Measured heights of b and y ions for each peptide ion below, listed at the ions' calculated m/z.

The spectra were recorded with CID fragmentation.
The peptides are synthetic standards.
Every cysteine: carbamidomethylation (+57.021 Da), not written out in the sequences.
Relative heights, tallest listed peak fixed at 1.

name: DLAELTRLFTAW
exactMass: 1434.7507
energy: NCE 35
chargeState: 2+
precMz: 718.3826
productMz: [205.097, 229.118, 276.134, 300.155, 377.182, 397.221, 400.219, 429.198, 504.287, 524.250, 530.295, 542.282, 568.809, 580.819, 604.327, 616.338, 637.334, 643.330, 660.869, 793.436, 799.431, 894.483, 912.515, 1007.567, 1059.583, 1136.610, 1160.631, 1207.647, 1231.668]
intensity: [0.08, 0.01, 0.17, 0.02, 0.31, 0.01, 0.01, 0.04, 0.01, 0.27, 0.03, 0.08, 0.01, 0.09, 0.05, 0.26, 0.21, 0.06, 0.02, 0.09, 0.22, 0.13, 0.39, 0.07, 1.00, 0.04, 0.36, 0.01, 0.54]
ion: ["y1", "b2", "y2", "b3", "y3", "y6(2+)", "b7(2+)", "b4", "y8(2+)", "y4", "b9(2+)", "b5", "y9(2+)", "b10(2+)", "y10(2+)", "b11(2+)", "y5", "b6", "y11(2+)", "y6", "b7", "y7", "b8", "y8", "b9", "y9", "b10", "y10", "b11"]

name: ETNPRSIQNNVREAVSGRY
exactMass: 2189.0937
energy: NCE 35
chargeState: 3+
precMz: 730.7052
productMz: [231.098, 291.156, 338.182, 343.167, 345.140, 391.196, 395.204, 442.193, 463.738, 469.246, 482.236, 518.780, 520.760, 575.802, 577.781, 581.304, 598.294, 627.315, 632.823, 652.341, 685.326, 696.853, 705.366, 753.395, 769.887, 781.384, 796.911, 798.410, 805.406, 854.940, 874.961, 898.456, 923.488, 926.469, 926.967, 937.485, 980.509, 1036.553, 1040.512, 1150.596, 1154.555, 1253.623, 1264.639, 1392.698, 1592.814, 1609.804]
intensity: [0.01, 0.01, 0.01, 0.01, 0.01, 0.01, 0.05, 0.03, 0.01, 0.06, 0.32, 0.11, 0.02, 0.12, 0.10, 0.28, 0.15, 0.18, 0.11, 0.42, 0.07, 0.21, 0.24, 0.22, 0.22, 0.43, 1.00, 0.22, 0.22, 0.34, 0.02, 0.25, 0.04, 0.35, 0.35, 0.04, 0.03, 0.02, 0.08, 0.02, 0.07, 0.03, 0.01, 0.01, 0.01, 0.01]
ion: ["b2", "y5(2+)", "y2", "b6(2+)", "b3", "y7(2+)", "y3", "b4", "b8(2+)", "y8(2+)", "y4", "y9(2+)", "b9(2+)", "y10(2+)", "b10(2+)", "y5", "b5", "b11(2+)", "y11(2+)", "y6", "b6", "y12(2+)", "b12(2+)", "y13(2+)", "b13(2+)", "y7", "y14(2+)", "b7", "b14(2+)", "b15(2+)", "y15(2+)", "b16(2+)", "y16(2+)", "b8", "b17(2+)", "y8", "y17(2+)", "y9", "b9", "y10", "b10", "b11", "y11", "y12", "y14", "b14"]

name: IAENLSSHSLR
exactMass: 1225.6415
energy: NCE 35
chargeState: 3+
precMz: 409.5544
productMz: [144.605, 175.119, 185.128, 188.121, 256.651, 288.203, 300.167, 314.171, 343.683, 375.235, 400.225, 426.714, 428.214, 457.246, 541.298, 557.286, 599.326, 628.330, 686.358, 715.362, 799.442, 852.421, 913.485, 939.453]
intensity: [0.01, 0.01, 0.21, 0.01, 0.01, 0.01, 0.03, 0.02, 0.08, 0.03, 0.06, 0.01, 0.01, 0.20, 0.02, 1.00, 0.02, 0.01, 0.04, 0.01, 0.01, 0.01, 0.01, 0.01]
ion: ["y2(2+)", "y1", "b2", "y3(2+)", "y4(2+)", "y2", "y5(2+)", "b3", "y6(2+)", "y3", "y7(2+)", "b8(2+)", "b4", "y8(2+)", "b5", "y10(2+)", "y5", "b6", "y6", "b7", "y7", "b8", "y8", "b9"]